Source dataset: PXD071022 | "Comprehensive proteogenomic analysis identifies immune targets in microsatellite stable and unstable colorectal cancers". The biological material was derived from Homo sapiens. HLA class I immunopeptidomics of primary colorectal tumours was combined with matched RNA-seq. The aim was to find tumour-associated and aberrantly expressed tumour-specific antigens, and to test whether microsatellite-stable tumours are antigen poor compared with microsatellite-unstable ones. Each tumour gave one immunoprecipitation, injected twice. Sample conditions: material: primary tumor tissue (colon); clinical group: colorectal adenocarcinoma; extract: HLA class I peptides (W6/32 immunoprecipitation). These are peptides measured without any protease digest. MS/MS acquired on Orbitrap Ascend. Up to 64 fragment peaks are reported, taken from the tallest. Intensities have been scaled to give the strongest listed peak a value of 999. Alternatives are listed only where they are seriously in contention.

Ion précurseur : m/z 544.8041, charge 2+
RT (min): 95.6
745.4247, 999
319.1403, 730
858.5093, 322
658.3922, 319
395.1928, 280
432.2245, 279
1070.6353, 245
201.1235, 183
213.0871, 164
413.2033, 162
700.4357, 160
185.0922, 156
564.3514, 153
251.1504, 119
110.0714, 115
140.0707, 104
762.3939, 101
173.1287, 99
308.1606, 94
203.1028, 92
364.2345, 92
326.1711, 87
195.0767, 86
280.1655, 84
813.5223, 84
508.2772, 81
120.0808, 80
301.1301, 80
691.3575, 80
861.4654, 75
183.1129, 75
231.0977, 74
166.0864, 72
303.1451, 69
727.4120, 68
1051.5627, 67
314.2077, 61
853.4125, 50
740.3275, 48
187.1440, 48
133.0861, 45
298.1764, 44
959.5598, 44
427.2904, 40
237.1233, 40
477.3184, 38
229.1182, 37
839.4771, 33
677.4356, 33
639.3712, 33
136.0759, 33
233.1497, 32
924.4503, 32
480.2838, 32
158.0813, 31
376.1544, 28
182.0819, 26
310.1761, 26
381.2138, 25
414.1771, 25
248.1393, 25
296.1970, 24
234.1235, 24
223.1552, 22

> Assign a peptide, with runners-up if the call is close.
ETISLIIHY, 99%

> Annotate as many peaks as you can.
  110.0714 imm(H)
  136.0759 imm(Y)
  173.1287 internal-IS-CO
  182.0819 y1+
  183.1129 internal-IS-H2O
  201.1235 internal-IS
  203.1028 a2+
  213.0871 b2-H2O+
  223.1552 internal-IH-CO
  231.0977 b2+
  251.1504 internal-IH
  296.1970 internal-ISL-H2O
  301.1301 y2-H2O+
  314.2077 internal-ISL
  319.1403 y2+
  326.1711 b3-H2O+
  364.2345 internal-IIH
  413.2033 b4-H2O+
  427.2904 internal-ISLI
  432.2245 y3+
  477.3184 internal-LIIH
  480.2838 y8++
  639.3712 b6-H2O+
  658.3922 y5+
  727.4120 y6-H2O+
  745.4247 y6+
  858.5093 y7+
  959.5598 y8+

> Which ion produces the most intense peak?
You are looking at y6+ at m/z 745.4247, which corresponds to the last 6 residues (SLIIHY), charge 1+.

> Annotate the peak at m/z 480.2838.
The ion y8++ accounts for m/z 480.2838: the last 8 residues (TISLIIHY), charge 2+.